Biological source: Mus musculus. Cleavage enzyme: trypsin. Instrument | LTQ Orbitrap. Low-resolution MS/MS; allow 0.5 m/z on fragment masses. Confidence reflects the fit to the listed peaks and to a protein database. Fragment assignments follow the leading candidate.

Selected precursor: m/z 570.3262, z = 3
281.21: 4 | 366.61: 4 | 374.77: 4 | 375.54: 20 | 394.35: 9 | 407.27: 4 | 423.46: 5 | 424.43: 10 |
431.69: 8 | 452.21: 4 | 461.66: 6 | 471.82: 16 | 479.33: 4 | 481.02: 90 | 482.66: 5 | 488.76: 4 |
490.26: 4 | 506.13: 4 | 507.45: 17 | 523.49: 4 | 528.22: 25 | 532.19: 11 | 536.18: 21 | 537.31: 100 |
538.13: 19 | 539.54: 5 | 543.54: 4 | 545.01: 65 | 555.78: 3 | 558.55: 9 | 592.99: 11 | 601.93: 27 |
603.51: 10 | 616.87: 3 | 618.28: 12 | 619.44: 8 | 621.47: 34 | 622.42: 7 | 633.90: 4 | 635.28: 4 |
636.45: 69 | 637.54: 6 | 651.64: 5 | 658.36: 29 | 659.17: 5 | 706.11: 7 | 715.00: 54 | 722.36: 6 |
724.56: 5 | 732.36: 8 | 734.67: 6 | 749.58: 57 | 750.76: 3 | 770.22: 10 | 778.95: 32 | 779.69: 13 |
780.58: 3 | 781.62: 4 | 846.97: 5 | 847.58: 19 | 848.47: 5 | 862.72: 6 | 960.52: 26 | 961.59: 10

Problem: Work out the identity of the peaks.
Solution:
281.21 → y2
375.54 → y6(2+)
394.35 → y3
424.43 → b8(2+)
431.69 → y7(2+)
471.82 → b9-18(2+)
481.02 → b9(2+)
507.45 → y4
532.19 → y14(3+)
537.31 → b10(2+)
545.01 → y9(2+)
592.99 → b11-18(2+)
601.93 → b11(2+)
621.47 → b6
622.42 → b6 isotope
636.45 → y5
637.54 → y5 isotope
658.36 → b12(2+)
715.00 → b13(2+)
749.58 → y6
750.76 → y6 isotope
770.22 → b14-18(2+)
778.95 → b14(2+)
847.58 → b8
848.47 → b8 isotope
862.72 → y7
960.52 → b9
961.59 → b9 isotope

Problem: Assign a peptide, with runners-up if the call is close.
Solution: {"DPAHTVPELIELLQK(+6)": "very strong, 99%"}

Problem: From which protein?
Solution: Pumilio homolog 3 (Pum3, Q8BKS9), residues 449 to 463.

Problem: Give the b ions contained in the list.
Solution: b6, b8, b9, b10, b11, b12, b13 and b14.

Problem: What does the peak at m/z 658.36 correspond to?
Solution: m/z 658.36 is assigned as b12(2+), that is, the first 12 residues (DPAHTVPELIEL), charge 2+.

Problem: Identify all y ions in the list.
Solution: y2, y3, y4, y5, y6, y7, y9 and y14.